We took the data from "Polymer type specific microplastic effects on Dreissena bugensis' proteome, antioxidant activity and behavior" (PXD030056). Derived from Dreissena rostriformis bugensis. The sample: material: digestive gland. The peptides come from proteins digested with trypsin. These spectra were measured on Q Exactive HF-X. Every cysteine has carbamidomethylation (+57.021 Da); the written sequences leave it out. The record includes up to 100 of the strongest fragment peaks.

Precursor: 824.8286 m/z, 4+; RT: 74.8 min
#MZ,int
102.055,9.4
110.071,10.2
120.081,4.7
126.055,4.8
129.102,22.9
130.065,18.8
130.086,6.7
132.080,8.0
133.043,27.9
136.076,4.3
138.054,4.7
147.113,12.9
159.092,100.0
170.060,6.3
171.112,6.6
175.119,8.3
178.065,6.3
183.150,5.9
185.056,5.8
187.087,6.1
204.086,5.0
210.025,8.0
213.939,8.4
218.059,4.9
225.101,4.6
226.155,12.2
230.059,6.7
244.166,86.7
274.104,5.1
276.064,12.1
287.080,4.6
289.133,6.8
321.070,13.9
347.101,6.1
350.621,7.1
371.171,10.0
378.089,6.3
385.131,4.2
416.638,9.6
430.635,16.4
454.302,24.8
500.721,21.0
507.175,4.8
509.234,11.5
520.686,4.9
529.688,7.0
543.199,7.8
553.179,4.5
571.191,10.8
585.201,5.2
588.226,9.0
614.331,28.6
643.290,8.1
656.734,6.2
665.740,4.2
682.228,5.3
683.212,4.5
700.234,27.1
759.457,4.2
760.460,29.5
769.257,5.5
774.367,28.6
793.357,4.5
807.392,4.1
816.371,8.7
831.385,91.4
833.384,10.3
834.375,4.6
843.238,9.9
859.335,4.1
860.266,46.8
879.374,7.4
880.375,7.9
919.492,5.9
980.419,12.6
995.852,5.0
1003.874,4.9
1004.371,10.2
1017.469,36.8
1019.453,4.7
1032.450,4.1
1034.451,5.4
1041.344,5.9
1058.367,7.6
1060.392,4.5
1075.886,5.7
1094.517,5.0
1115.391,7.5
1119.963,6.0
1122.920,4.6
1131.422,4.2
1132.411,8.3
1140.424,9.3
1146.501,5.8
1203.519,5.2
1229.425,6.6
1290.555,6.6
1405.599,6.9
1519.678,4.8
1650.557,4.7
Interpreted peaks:
* 102.055 = Imm-E
* 110.071 = Imm-H
* 129.102 = y1-18
* 130.086 = y1-17
* 133.043 = a1
* 147.113 = y1
* 159.092 = Imm-W
* 218.059 = internal-GC
* 226.155 = y2-18
* 244.166 = y2
* 274.104 = internal-DAS
* 276.064 = b2
* 289.133 = internal-CK
* 321.070 = internal-CC
* 347.101 = b3
* 350.621 = b6^2+
* 371.171 = internal-CPL
* 378.089 = internal-GCC
* 430.635 = b7^2+
* 454.302 = y4
* 500.721 = y8-17^2+
* 509.234 = y8^2+
* 520.686 = b9-18^2+
* 529.688 = b9^2+
* 543.199 = a5
* 553.179 = b5-18
* 571.191 = b5
* 614.331 = y5
* 656.734 = b12-18^2+
* 665.740 = b12^2+
* 682.228 = b6-18
* 700.234 = b6
* 774.367 = y6
* 831.385 = y7
* 860.266 = b7
* 1003.874 = b17^2+
* 1004.371 = b17^2+ isotope
* 1017.469 = y8
* 1034.451 = y17^2+
* 1058.367 = b9
* 1075.886 = b19^2+
* 1115.391 = b10
* 1119.963 = y19^2+
* 1131.422 = b20-18^2+
* 1140.424 = b20^2+
* 1146.501 = y9
* 1203.519 = y10
* 1229.425 = b11
* 1290.555 = y11
* 1405.599 = y12
* 1650.557 = b14
First choice: CDASHECPTGNTCCKLDSGEWGCCPLPK
Conf.: 99%
Molecular formula: C131H202N40O48S6
Calculated monoisotopic mass: 3295.2919 Da
Matched intensity: 71%